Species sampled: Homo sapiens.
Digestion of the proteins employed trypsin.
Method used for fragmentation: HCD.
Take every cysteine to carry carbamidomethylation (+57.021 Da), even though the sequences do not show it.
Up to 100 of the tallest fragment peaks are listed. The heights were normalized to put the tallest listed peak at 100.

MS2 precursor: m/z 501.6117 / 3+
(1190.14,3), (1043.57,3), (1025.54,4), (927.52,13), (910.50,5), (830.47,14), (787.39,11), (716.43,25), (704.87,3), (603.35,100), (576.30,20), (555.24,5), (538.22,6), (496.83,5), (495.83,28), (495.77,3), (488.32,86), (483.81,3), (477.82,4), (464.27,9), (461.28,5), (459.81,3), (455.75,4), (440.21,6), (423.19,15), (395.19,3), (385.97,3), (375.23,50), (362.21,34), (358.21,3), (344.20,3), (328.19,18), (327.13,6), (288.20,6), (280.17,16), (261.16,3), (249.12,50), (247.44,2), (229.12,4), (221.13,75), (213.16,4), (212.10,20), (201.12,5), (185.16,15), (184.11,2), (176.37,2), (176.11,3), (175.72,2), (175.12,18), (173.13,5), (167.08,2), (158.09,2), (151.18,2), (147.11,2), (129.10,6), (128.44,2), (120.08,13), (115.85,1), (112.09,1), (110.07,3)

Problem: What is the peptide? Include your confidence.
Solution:
* TFLVDPNLDLSIR (0.99)

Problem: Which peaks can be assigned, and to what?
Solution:
175.12 → y1
288.20 → y2
375.23 → y3
488.32 → y4
603.35 → y5
716.43 → y6
830.47 → y7
927.52 → y8
464.27 → y8²⁺
249.12 → b2
362.21 → b3
461.28 → b4
576.30 → b5
787.39 → b7
158.09 → y1-NH3
910.50 → y8-NH3
455.75 → y8-NH3²⁺
344.20 → b3-H2O
221.13 → a2
173.13 → internal-LS-CO
184.11 → internal-PN-CO
185.16 → internal-LV-CO
201.12 → internal-LS
212.10 → internal-PN
213.16 → internal-LV
229.12 → internal-LD
261.16 → internal-FL
327.13 → internal-DPN
328.19 → internal-LVD
440.21 → internal-DPNL
112.09 → imm(R-NH3)
120.08 → imm(F)